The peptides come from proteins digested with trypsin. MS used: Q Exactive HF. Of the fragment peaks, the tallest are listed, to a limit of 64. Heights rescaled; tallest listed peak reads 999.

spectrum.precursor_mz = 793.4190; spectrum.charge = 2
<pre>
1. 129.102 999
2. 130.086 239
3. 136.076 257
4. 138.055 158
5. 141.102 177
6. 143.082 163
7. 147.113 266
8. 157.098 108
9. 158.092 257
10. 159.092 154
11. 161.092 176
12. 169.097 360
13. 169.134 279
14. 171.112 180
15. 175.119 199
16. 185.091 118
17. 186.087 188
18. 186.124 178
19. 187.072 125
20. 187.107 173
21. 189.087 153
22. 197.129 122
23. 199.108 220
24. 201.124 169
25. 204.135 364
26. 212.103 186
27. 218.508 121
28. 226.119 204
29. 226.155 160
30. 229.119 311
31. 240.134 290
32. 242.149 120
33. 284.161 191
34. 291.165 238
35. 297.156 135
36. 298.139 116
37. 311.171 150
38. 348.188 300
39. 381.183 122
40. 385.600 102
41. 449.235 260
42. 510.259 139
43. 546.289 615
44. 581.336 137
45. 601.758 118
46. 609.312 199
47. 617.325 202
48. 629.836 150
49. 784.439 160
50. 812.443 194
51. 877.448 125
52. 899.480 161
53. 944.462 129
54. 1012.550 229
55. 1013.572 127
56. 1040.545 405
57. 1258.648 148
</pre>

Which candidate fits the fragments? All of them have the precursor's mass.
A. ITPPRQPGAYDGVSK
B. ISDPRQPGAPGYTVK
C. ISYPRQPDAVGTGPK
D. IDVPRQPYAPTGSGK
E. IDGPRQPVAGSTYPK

Chosen: D (IDVPRQPYAPTGSGK).

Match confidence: 99%
Identified fragments: y1-H2O at 129.102, y1-NH3 at 130.086, Imm-Y at 136.076, y1 at 147.113, y2-H2O at 186.124, y2-NH3 at 187.107, a2 at 201.124, y2 at 204.135, b2 at 229.119, y3 at 291.165, y4 at 348.188, y5 at 449.235, y6 at 546.289, b5 at 581.336, y7 at 617.325, y12^2+ at 629.836, y9 at 877.448, b9 at 1040.545, y12 at 1258.648